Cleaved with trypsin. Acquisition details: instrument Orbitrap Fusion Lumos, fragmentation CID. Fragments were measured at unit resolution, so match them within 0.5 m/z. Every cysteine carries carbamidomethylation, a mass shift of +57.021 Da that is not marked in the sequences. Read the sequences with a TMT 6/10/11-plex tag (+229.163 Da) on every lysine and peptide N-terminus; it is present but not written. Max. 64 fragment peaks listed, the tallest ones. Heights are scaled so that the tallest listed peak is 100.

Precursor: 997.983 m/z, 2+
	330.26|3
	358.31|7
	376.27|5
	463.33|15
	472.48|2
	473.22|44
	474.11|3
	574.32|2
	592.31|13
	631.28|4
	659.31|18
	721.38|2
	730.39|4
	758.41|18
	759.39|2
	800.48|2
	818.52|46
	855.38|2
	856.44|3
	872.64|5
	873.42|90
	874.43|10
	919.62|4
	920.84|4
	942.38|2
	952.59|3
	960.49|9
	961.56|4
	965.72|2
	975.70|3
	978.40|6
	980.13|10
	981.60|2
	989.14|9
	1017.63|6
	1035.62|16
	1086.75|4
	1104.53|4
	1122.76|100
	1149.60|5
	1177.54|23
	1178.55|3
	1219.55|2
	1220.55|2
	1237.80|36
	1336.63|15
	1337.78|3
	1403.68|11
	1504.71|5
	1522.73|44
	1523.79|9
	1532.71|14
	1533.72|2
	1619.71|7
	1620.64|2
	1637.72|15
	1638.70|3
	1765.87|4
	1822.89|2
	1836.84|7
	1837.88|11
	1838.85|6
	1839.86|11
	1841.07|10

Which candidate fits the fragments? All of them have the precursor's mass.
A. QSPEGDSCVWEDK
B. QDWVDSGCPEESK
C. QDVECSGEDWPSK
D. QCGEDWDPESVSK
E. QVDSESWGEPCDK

B; QDWVDSGCPEESK. Matched b and y ion counts: 5 for A, 23 for B, 8 for C, 6 for D and 7 for E.

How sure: confident
Fragment assignments: [(330.26, "a1"), (376.27, "y1"), (463.33, "y2"), (473.22, "b2"), (474.11, "b2 13C"), (574.32, "y3-H2O"), (592.31, "y3"), (631.28, "a3"), (659.31, "b3"), (721.38, "y4"), (730.39, "a4"), (758.41, "b4"), (759.39, "b4 13C"), (800.48, "y5-H2O"), (818.52, "y5"), (855.38, "b5-H2O"), (856.44, "b5-NH3"), (873.42, "b5"), (874.43, "b5 13C"), (942.38, "b6-H2O"), (960.49, "b6"), (978.40, "y6"), (989.14, "precursor-H2O++"), (1035.62, "y7"), (1104.53, "y8-H2O"), (1122.76, "y8"), (1149.60, "a8"), (1177.54, "b8"), (1178.55, "b8 13C"), (1219.55, "y9-H2O"), (1220.55, "y9-NH3"), (1237.80, "y9"), (1336.63, "y10"), (1337.78, "y10 13C"), (1403.68, "b10"), (1522.73, "y11"), (1523.79, "y11 13C"), (1532.71, "b11"), (1533.72, "b11 13C"), (1637.72, "y12"), (1638.70, "y12 13C")]